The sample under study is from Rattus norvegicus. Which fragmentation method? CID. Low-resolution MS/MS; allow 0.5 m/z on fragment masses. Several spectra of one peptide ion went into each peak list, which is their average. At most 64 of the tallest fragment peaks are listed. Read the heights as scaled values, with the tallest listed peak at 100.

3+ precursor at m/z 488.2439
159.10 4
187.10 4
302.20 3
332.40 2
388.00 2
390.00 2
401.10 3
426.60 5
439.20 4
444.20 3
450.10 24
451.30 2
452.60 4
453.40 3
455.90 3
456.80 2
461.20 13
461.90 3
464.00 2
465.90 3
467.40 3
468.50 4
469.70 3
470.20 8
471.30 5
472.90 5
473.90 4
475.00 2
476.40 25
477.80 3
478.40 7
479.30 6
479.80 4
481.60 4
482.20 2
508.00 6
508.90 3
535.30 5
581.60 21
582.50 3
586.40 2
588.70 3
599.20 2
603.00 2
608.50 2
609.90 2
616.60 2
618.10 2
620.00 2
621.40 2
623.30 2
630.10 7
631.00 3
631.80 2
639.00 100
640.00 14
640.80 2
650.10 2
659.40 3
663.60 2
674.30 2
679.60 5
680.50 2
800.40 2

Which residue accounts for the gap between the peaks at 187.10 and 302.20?
It works out to 115.10, which fits aspartate (D) (residue mass 115.03).

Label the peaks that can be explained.
535.30  y5
332.40  y6^2+
581.60  y10^2+
639.00  y11^2+
450.10  y12^3+
187.10  b2
302.20  b3
159.10  a2

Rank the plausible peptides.
DADFHVDKSTTVK 0.99

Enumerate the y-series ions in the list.
y5, y6, y10, y11 and y12.

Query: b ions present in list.
b2 and b3.

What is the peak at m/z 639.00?
Ion: y11^2+. m/z: 639.00. Corresponds to the last 11 residues (DFHVDKSTTVK), charge 2+.